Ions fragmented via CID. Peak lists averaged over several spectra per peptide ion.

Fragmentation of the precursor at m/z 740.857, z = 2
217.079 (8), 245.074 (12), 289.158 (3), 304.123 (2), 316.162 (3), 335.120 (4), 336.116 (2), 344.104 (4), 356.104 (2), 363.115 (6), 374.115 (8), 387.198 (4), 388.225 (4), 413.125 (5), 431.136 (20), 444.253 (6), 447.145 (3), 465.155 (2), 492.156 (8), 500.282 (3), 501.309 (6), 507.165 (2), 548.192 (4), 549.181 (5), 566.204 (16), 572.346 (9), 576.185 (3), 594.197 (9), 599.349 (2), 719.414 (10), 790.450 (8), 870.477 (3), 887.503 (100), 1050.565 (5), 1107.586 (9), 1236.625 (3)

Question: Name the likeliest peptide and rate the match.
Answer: DEEGYPAFALVNR
Reliability: firm, 99%

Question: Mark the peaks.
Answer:
ion	m/z
a2	217.079
b2	245.074
y2	289.158
int. PAF	316.162
b3-H2O	356.104
b3	374.115
int. PAFA	387.198
y3	388.225
b4-H2O	413.125
b4	431.136
y8++	444.253
int. PAFAL	500.282
y4	501.309
a5	566.204
y5	572.346
b5-H2O	576.185
b5	594.197
int. PAFALV	599.349
y6	719.414
y7	790.450
y8-NH3	870.477
y8	887.503
y9	1050.565
y10	1107.586
y11	1236.625

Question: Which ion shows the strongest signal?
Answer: m/z 887.503 is assigned as y8, that is, the last 8 residues (PAFALVNR), charge 1+.

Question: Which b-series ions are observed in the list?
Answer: b2, b3, b4 and b5.